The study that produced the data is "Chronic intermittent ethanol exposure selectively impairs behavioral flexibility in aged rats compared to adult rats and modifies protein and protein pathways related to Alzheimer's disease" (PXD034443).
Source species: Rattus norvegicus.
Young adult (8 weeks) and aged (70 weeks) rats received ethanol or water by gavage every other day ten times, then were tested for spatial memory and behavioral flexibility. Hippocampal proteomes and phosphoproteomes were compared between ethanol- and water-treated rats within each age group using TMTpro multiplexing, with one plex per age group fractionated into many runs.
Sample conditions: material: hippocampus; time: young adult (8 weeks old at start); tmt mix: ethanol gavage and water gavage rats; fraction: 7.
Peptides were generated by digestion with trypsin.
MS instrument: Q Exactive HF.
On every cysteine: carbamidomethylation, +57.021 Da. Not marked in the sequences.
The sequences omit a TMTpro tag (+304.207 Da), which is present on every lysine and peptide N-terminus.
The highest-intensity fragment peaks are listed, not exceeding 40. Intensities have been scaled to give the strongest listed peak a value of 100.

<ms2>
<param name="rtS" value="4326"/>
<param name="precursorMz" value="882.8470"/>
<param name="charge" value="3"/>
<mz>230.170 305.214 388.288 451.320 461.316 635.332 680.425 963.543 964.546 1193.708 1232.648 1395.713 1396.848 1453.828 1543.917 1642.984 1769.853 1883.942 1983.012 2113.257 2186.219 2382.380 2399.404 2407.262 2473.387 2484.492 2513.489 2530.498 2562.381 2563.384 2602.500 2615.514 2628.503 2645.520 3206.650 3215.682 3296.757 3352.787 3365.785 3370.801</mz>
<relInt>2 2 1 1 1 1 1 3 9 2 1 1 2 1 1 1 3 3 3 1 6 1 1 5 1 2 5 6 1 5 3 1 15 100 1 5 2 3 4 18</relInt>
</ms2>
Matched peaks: 1453.828 is y13; 2186.219 is y20; 461.316 is b1; 1193.708 is b8; 2113.257 is b16; 2513.489 is b20; 2382.380 is b19-18; 305.214 is intact tag
Rank 1: RPPPSPTRPTIIRPLESSLLD (confidence 0.60)